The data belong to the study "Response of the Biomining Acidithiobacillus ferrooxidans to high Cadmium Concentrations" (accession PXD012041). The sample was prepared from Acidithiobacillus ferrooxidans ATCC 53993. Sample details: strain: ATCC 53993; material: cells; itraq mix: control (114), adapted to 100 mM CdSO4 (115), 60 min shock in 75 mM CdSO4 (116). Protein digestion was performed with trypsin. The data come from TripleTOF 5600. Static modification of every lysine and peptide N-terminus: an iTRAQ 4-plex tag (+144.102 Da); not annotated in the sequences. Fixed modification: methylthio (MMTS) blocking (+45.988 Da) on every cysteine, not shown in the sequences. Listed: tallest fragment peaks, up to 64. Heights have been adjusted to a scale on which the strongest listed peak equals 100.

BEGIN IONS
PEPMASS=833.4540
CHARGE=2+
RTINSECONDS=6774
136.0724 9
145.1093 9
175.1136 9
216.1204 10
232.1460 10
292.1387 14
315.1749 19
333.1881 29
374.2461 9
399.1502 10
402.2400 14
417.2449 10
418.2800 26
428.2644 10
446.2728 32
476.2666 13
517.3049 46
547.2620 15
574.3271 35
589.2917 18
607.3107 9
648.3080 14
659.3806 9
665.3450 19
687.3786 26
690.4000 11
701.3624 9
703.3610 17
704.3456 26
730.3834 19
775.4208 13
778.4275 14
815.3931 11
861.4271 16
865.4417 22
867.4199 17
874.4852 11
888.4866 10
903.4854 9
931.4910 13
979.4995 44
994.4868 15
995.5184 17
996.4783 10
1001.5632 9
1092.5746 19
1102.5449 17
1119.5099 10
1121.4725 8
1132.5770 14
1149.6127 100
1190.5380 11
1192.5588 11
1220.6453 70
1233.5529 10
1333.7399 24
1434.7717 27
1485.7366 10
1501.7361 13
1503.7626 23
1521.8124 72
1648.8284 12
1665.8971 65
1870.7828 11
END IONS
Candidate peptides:
1) STLAGLNSIFSQQR [near certain]
Mods: only the fixed ones
Elemental formula: C69[13C]3H120N21[15N]O23
Monoisotopic mass: 1664.8968 Da
Backbone bonds with an ion: 9 of 13
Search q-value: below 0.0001
From protein: Stringent starvation protein A (DN052_07095, A0A2W1K6Y4)
Location: 133-146
Taxon: Acidithiobacillus ferrooxidans
Fragment assignments: y5 at 665.3450, y6 at 778.4275, y7 at 865.4417, y8 at 979.4995, y9 at 1092.5746, y10 at 1149.6127, y11 at 1220.6453, y12 at 1333.7399, y13 at 1434.7717, b1 at 232.1460, b2 at 333.1881, b3 at 446.2728, b4 at 517.3049, b5 at 574.3271, b8 at 888.4866, b9 at 1001.5632, y5-17 at 648.3080, y10-17 at 1132.5770, b2-18 at 315.1749, b3-18 at 428.2644, a3 at 418.2800, precursor at 1665.8971, cleaved tag at 145.1093